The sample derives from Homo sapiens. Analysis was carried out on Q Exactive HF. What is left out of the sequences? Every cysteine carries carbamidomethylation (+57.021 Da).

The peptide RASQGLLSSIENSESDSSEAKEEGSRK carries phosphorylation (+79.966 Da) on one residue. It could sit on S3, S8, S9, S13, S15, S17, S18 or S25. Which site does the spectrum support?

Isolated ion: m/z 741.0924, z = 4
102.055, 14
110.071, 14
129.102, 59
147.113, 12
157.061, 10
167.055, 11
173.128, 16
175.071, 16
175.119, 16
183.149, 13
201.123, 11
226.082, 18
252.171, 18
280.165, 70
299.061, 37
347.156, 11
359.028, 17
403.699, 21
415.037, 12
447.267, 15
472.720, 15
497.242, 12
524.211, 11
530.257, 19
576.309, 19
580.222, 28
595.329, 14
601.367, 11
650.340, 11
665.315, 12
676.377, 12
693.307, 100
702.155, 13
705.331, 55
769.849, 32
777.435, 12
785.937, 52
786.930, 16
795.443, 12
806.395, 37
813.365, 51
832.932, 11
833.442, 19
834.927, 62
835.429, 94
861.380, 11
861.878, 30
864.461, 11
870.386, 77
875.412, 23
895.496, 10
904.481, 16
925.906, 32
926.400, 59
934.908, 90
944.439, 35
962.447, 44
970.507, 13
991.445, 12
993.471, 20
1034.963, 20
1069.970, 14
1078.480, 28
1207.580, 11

The modification must be on S3, not on S8, to fit b6 at 693.307, b7 at 806.395 and y20^2 at 1078.480. The observation of b6 at 693.307, b7 at 806.395 and y20^2 at 1078.480 is consistent with S3 and inconsistent with S9. What is seen for b6 at 693.307, y16^2 at 870.386 and y17^2 at 934.908 fits S3 and does not fit S13. Localized to S3: RAS(ph)QGLLSSIENSESDSSEAKEEGSRK.

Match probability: 0.99
Explained peaks:
* 102.055 = Imm-E
* 129.102 = y1-18
* 147.113 = y1
* 157.061 = int. SS-18
* 173.128 = int. LS-28
* 175.071 = int. SS
* 201.123 = int. LS
* 347.156 = b6^2
* 403.699 = b7^2
* 447.267 = y4
* 576.309 = y5
* 580.222 = b5
* 595.329 = b6-98
* 665.315 = a6
* 693.307 = b6
* 769.849 = y14^2
* 795.443 = b8-98
* 806.395 = b7
* 813.365 = y15^2
* 833.442 = y7
* 861.380 = y16-18^2
* 861.878 = y16-17^2
* 870.386 = y16^2
* 875.412 = b8-18
* 904.481 = y8
* 925.906 = y17-18^2
* 926.400 = y17-17^2
* 934.908 = y17^2
* 962.447 = b9-18
* 991.445 = y18^2
* 1034.963 = y19^2
* 1069.970 = y20-17^2
* 1078.480 = y20^2
* 1207.580 = y11